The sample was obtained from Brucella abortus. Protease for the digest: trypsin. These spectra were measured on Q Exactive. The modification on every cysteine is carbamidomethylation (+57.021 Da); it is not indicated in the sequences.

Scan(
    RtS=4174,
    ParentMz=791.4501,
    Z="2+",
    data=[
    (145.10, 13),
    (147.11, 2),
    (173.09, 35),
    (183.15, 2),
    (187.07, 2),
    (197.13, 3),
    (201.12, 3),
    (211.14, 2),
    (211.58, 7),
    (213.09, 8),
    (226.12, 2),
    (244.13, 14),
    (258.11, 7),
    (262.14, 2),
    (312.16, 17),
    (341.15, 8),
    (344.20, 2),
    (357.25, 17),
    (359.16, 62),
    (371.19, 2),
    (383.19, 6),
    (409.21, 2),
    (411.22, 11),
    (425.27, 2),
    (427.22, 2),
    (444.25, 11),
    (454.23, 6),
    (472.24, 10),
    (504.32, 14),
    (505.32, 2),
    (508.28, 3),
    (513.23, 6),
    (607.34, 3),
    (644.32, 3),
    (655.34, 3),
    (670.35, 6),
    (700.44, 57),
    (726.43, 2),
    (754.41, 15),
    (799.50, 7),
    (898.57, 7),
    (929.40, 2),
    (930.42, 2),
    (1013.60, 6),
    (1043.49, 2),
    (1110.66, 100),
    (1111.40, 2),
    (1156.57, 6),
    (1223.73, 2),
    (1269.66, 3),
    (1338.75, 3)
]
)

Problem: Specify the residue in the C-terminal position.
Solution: Lysine (K).

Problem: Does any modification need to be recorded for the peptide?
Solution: No, there is none to report.

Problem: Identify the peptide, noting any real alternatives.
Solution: TAADIPDVVPVFPLK
Confidence: high, 99%

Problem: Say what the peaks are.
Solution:
a2	145.10
y1	147.11
b2	173.09
IP-CO internal	183.15
AD internal	187.07
VP internal	197.13
IP internal	211.14
PD internal	213.09
b3-H2O	226.12
b3	244.13
AAD internal	258.11
b4-H2O	341.15
PVF internal	344.20
y3	357.25
b4	359.16
AADI internal	371.19
PDVV internal	411.22
a5	444.25
b5-H2O	454.23
b5	472.24
y4	504.32
PDVVP internal	508.28
PDVVPV internal	607.34
y6	700.44
y7	799.50
y8	898.57
y9	1013.60
y10	1110.66
y11	1223.73
y12	1338.75

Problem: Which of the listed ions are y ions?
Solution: y1, y3, y4, y6, y7, y8, y9, y10, y11 and y12.

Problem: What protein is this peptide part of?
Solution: Hypothetical ATP-dependent protease La (BruAb2_0340, Q579B3), residues 10 to 24.